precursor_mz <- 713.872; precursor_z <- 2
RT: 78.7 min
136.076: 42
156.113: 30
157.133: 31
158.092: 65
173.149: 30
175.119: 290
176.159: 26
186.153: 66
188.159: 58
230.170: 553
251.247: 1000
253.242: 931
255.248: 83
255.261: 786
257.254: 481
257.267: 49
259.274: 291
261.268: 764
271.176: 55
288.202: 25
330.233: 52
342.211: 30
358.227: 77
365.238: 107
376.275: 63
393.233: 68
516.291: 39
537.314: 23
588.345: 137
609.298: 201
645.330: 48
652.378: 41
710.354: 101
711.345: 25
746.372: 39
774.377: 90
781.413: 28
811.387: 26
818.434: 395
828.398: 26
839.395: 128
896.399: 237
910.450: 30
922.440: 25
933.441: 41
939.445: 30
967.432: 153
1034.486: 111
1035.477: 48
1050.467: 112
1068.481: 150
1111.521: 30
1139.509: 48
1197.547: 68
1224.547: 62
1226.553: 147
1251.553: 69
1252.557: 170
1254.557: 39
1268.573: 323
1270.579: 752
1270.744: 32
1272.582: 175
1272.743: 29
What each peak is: 175.119 (y1), 288.202 (y2), 588.345 (y6), 818.434 (y8), 393.233 (b1), 710.354 (b4), 839.395 (b5), 158.092 (y1-NH3), 271.176 (y2-NH3), 342.211 (y3-NH3), 365.238 (a1), 136.076 (imm. Y), 230.170 (intact tag)
Possible identities: {"(tmt)-YTDTEGATALR": "99%"}
Elemental formula: C58[13C]4H100N15[15N]O22
Calculated monoisotopic mass: 1425.7303 Da
Bond coverage: 6 of 10
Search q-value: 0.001
Protein's organism: Mytilus galloprovincialis
Measured neutral mass: 1425.729 Da
Stretches of unproven order: T2-D3, G6-A9

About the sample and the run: Sample species: Mytilus galloprovincialis. Sample details: run type: fraction series; material: gills; mixed conditions: control, solvent control (acetone) and TDCPP 10 µg/L at 7 and 28 days; extract: high pH reversed-phase peptide fraction; fraction: fraction 2. For digestion, trypsin was used. Note that the instrument was LTQ Orbitrap Elite.